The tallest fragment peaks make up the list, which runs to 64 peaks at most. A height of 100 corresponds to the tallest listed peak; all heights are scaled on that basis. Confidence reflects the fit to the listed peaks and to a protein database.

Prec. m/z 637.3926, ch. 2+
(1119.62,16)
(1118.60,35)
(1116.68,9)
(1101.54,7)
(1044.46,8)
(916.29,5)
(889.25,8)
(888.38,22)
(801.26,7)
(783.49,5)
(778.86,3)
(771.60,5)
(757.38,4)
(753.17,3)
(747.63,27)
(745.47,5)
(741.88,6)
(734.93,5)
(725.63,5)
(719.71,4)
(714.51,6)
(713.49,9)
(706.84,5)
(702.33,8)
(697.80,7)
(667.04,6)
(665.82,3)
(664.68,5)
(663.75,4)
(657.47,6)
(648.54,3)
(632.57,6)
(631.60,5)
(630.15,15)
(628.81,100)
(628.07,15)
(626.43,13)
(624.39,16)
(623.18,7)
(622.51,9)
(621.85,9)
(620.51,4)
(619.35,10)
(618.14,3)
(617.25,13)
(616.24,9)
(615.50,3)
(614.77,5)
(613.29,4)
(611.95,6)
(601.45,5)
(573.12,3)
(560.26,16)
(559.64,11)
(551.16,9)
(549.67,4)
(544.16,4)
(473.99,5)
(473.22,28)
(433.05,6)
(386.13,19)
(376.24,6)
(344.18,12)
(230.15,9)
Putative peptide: (tmt)-RWAASPK(tmt)
Conf.: 99%
Theoretical neutral mass: 1272.7708 Da
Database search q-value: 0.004
Precursor neutral mass: 1272.771 Da
Order taken from the database: none
Ions assigned: 473.22 = y2, 888.38 = y6, 386.13 = b1, 560.26 = y3, 702.33 = y5, 889.25 = y6 13C, 801.26 = b5, 376.24 = y1, 783.49 = b5-H2O, 613.29 = y4-H2O

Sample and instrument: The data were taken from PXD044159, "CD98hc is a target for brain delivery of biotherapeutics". Species of origin: Homo sapiens. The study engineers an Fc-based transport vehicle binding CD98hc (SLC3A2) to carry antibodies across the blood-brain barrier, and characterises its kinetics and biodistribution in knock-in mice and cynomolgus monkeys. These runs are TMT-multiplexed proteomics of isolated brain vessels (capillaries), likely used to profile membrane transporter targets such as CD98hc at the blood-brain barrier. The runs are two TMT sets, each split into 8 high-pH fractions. Protease: trypsin. Instrument used: Orbitrap Fusion. Fragmentation used: CID. MS2 resolution: low (0.5 m/z tolerance).